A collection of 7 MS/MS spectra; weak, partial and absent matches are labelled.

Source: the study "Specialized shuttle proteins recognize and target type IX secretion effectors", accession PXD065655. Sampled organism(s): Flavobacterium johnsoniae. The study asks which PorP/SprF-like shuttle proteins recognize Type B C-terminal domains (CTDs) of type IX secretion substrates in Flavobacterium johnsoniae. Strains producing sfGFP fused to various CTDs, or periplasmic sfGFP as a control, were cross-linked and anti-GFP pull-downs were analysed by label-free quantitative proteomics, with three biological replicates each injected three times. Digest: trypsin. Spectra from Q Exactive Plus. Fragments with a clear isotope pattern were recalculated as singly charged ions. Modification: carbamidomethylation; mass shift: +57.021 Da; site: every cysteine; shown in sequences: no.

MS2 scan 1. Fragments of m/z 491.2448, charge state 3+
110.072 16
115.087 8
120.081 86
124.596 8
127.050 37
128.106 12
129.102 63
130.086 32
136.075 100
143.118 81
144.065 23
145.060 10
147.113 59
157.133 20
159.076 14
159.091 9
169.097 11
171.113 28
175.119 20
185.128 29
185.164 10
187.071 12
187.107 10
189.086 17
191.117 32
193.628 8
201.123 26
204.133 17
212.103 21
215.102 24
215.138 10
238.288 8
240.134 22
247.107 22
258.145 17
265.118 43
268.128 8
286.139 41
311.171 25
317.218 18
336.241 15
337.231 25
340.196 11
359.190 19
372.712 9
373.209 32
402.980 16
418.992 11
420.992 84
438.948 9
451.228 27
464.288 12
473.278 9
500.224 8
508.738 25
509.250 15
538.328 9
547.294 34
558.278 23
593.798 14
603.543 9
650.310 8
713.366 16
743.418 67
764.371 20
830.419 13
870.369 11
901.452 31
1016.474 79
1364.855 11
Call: GDLAVDAN(+0.98)NHFGIK [0.60] or GDLAVDANN(+0.98)HFGIK [0.35]
Fragment matches, assuming the first:
* 110.072 = imm. H
* 120.081 = imm. F
* 129.102 = y1-H2O
* 130.086 = y1-NH3
* 145.060 = a2
* 147.113 = y1
* 258.145 = a3
* 268.128 = b3-H2O
* 286.139 = b3
* 317.218 = y3
* 451.228 = y8^2+
* 464.288 = y4
* 500.224 = y9-NH3^2+
* 508.738 = y9^2+
* 558.278 = y10^2+
* 593.798 = y11^2+
* 830.419 = y7
* 901.452 = y8
* 1016.474 = y9

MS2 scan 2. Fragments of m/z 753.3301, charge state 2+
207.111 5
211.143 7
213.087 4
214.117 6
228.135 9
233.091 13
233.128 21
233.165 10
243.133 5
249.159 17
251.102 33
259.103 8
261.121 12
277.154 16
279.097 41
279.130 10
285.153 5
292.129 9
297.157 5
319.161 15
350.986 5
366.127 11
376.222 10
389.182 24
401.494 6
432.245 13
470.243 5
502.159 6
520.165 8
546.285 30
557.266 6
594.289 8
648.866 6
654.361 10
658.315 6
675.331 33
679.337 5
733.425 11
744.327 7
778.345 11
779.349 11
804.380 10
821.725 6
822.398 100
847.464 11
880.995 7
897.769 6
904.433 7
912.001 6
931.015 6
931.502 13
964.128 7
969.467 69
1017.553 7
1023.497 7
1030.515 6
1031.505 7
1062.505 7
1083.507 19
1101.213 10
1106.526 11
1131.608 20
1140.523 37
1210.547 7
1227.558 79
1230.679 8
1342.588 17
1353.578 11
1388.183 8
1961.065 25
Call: YN(+0.98)SGNFFENLGDK [0.98]
Molecular formula: C67H92N16O24; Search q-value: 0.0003
Fragment matches:
* 228.135 = int(NL)
* 251.102 = a2
* 259.103 = int(SGN)
* 279.097 = b2
* 285.153 = int(NLG)
* 319.161 = y3
* 366.127 = b3
* 432.245 = y4
* 520.165 = b5-NH3
* 546.285 = y5
* 675.331 = y6
* 744.327 = p-H2O^2+
* 804.380 = y7-H2O
* 822.398 = y7
* 969.467 = y8
* 1083.507 = y9
* 1140.523 = y10
* 1210.547 = y11-NH3
* 1227.558 = y11
* 1342.588 = y12

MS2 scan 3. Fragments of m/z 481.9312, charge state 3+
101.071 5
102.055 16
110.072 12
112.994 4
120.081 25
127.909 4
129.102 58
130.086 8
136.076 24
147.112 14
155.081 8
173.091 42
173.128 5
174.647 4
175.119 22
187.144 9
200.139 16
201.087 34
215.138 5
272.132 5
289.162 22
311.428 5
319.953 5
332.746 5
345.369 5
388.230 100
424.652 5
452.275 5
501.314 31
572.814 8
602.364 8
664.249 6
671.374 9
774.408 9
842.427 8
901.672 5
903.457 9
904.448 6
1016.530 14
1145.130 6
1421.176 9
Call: AEVKLEGDTLVNR [0.75]
Fragment matches:
* 102.055 = imm. E
* 173.091 = a2
* 175.119 = y1
* 187.144 = int(TL-CO)
* 201.087 = b2
* 215.138 = int(TL)
* 272.132 = y2-NH3
* 289.162 = y2
* 388.230 = y3
* 501.314 = y4
* 572.814 = y10^2+
* 602.364 = y5
* 774.408 = y7
* 842.427 = b8
* 903.457 = y8
* 1016.530 = y9

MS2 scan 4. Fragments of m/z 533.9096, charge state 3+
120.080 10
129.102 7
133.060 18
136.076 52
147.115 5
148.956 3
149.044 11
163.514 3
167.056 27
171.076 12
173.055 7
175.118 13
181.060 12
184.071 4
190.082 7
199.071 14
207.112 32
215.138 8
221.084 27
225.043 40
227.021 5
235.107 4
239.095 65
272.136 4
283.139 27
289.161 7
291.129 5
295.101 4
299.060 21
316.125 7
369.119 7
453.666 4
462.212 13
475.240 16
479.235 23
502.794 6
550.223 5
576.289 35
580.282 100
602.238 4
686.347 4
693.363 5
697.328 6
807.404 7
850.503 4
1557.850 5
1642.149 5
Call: AYNNSGGENITW(+3.99)NR [0.90]
Molecular formula: C66H98N22O25; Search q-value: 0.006
Fragment matches:
* 136.076 = imm. Y
* 175.118 = y1
* 207.112 = a2
* 235.107 = b2
* 272.136 = y2-NH3
* 289.161 = y2
* 316.125 = int(NNS)
* 462.212 = y3-NH3
* 479.235 = y3
* 550.223 = b5
* 580.282 = y4
* 693.363 = y5
* 807.404 = y6

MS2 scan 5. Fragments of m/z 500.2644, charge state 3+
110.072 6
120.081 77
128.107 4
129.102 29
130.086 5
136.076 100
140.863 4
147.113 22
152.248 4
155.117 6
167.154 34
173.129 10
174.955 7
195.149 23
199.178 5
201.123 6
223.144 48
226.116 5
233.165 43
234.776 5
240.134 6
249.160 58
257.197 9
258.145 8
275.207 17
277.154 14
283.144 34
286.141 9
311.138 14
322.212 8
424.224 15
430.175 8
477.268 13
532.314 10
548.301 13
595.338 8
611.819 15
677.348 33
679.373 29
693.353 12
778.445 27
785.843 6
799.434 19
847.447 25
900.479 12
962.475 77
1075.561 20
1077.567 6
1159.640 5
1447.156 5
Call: IYFLN(+0.98)GIEASDKK [0.99]
Molecular formula: C69H107N15O22; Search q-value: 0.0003
Fragment matches:
* 120.081 = imm. F
* 129.102 = y1-H2O
* 130.086 = y1-NH3
* 136.076 = imm. Y
* 147.113 = y1
* 249.160 = a2
* 257.197 = y2-H2O
* 275.207 = y2
* 277.154 = b2
* 283.144 = int(YF-CO)
* 286.141 = int(LN(+0.98)G)
* 311.138 = int(YF)
* 424.224 = b3
* 477.268 = y4
* 548.301 = y5
* 611.819 = y11^2+
* 677.348 = y6
* 693.353 = y12^2+
* 847.447 = y8
* 962.475 = y9
* 1075.561 = y10

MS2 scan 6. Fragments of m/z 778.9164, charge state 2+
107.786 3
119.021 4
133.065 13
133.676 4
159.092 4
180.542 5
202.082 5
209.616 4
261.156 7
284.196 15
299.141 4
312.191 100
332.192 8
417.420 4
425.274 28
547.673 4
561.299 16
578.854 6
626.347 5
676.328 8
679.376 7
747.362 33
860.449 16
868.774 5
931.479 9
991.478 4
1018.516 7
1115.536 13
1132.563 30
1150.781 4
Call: (+27.99)-GLLINSAIADTQANK [0.90]
Molecular formula: C66H113N19O24; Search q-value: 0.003
Fragment matches:
* 202.082 = int(NS)
* 261.156 = y2
* 284.196 = a3
* 312.191 = b3
* 332.192 = y3
* 425.274 = b4
* 561.299 = y5
* 626.347 = b6
* 676.328 = y6
* 679.376 = b7-H2O
* 747.362 = y7
* 860.449 = y8
* 931.479 = y9
* 1018.516 = y10
* 1115.536 = y11-NH3
* 1132.563 = y11

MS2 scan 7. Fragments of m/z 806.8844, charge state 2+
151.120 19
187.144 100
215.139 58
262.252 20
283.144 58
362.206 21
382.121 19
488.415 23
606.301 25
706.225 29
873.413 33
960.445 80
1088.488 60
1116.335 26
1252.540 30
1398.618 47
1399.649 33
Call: TIFYQSTEN(-17.03)GSINR [0.20] or TIFYQSTENGSIN(-17.03)R [0.20]
Fragment matches, assuming the first:
* 187.144 = a2
* 215.139 = b2
* 362.206 = b3
* 873.413 = y8
* 960.445 = y9
* 1088.488 = y10
* 1398.618 = y12